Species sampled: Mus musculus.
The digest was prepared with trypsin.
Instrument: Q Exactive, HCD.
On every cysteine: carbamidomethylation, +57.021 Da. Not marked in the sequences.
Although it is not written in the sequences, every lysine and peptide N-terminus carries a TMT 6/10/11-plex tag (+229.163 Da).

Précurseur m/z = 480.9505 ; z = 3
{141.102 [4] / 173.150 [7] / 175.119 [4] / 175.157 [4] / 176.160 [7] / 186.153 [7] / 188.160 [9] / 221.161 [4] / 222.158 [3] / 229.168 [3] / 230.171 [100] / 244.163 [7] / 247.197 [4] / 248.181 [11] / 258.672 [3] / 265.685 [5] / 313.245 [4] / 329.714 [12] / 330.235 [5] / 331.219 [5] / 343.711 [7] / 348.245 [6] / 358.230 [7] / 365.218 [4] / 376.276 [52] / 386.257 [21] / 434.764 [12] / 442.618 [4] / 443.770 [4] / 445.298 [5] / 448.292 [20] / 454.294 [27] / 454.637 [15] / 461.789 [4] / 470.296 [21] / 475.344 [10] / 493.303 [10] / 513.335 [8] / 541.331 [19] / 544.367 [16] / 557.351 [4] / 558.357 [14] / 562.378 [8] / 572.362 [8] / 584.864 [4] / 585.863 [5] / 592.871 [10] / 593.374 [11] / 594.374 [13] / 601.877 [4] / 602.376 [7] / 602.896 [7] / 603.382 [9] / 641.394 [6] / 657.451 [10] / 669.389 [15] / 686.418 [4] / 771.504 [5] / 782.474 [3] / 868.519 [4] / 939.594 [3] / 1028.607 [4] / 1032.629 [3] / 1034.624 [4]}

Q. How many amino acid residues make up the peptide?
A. Length: 8 residues.

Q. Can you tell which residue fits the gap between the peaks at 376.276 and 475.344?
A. Subtraction gives 99.068, which matches the residue mass of valine (V) (99.068).

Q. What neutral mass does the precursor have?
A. It is 1439.830 Da, since (m/z − 1.00728) × 3 gives that value.

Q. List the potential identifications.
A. TRAQLS(+79.97)VK - 0.99

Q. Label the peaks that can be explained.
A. y(1) 376.28, y(2) 475.34, b(1) 331.22, b(2)^2 244.16, b(3) 558.36, b(4) 686.42, b(4)^2 343.71, y(3)-H3PO4 544.37, y(4)-H3PO4 657.45, b(2)-NH3 470.30, b(3)-NH3 541.33, b(4)-NH3 669.39, b(5)-NH3 782.47, b(6)-H3PO4 868.52, b(6)-H3PO4^2 434.76, parent-H3PO4^3 448.29, whole tag 230.17